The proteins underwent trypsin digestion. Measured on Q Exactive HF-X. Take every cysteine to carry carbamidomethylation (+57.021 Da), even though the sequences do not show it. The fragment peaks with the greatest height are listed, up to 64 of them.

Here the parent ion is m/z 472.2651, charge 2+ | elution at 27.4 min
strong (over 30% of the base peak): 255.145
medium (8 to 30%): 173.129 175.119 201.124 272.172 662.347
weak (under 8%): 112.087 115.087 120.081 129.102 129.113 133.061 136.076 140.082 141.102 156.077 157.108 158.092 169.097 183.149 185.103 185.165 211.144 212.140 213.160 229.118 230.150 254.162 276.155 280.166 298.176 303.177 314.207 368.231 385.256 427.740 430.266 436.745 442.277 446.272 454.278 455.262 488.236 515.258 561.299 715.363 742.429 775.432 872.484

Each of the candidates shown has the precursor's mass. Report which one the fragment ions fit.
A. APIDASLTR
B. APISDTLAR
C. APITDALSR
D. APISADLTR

The answer is C, APITDALSR.

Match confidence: firm, 99%
Interpreted peaks:
ion	m/z
Imm-R-NH3	112.087
Imm-R	129.113
a2	141.102
y1-H2O	157.108
y1-NH3	158.092
b2	169.097
y1	175.119
y8-H2O²⁺	427.740
y8²⁺	436.745
y4	446.272
y5	561.299
y6	662.347
y7	775.432
y8	872.484